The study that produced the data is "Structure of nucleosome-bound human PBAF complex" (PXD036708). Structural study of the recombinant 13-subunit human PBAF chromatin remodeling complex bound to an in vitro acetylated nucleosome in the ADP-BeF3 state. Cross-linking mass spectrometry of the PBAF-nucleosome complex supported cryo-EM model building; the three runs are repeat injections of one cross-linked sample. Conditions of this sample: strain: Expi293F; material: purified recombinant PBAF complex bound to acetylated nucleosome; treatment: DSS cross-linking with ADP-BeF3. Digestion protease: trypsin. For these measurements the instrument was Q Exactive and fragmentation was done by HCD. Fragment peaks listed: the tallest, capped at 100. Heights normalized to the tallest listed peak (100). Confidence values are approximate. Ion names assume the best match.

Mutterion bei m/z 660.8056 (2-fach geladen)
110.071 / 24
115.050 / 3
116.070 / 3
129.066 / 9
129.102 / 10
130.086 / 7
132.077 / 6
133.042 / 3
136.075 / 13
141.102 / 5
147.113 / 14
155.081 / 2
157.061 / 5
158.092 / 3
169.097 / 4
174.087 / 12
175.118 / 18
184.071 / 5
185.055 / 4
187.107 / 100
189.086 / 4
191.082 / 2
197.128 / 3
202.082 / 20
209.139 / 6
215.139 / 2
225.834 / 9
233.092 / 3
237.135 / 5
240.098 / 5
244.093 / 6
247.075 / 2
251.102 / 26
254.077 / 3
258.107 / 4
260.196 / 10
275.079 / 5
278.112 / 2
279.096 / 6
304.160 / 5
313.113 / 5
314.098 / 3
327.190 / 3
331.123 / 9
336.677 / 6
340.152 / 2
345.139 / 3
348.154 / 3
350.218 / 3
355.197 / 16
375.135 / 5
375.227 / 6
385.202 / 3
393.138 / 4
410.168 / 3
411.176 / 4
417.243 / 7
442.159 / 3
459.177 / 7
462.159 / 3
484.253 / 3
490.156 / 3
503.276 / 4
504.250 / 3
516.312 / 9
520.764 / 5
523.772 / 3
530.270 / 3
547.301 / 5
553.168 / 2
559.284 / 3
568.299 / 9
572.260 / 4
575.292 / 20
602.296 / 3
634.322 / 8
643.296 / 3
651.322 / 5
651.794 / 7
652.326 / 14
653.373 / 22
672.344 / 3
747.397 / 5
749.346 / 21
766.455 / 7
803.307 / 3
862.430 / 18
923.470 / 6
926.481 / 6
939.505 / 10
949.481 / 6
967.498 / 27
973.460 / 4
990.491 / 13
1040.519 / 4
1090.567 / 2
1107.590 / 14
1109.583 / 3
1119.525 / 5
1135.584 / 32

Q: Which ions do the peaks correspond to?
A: 147.113 -> y1 +K, 260.196 -> y2 +I, 375.227 -> y3 +D, 503.276 -> y4 +Q, 634.322 -> y5 +M, 749.346 -> y6 +D, 862.430 -> y7 +I, 990.491 -> y8 +Q, 1119.525 -> y9 +E, 202.082 -> b2 +NS, 331.123 -> b3 +E, 459.177 -> b4 +Q, 572.260 -> b5 +I, 129.102 -> y1-H2O, 130.086 -> y1-NH3, 973.460 -> y8-NH3, 184.071 -> b2-H2O, 185.055 -> b2-NH3, 313.113 -> b3-H2O, 314.098 -> b3-NH3, 442.159 -> b4-NH3, 174.087 -> a2, 651.794 -> precursor-H2O++, 345.139 -> SEQ internal, 375.135 -> DMQ internal, 490.156 -> DMQD internal

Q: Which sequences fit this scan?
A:
1. NSEQIDMQDIK [confident, 99%]

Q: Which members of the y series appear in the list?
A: y1, y2, y3, y4, y5, y6, y7, y8 and y9.

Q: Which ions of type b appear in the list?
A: b2, b3, b4 and b5.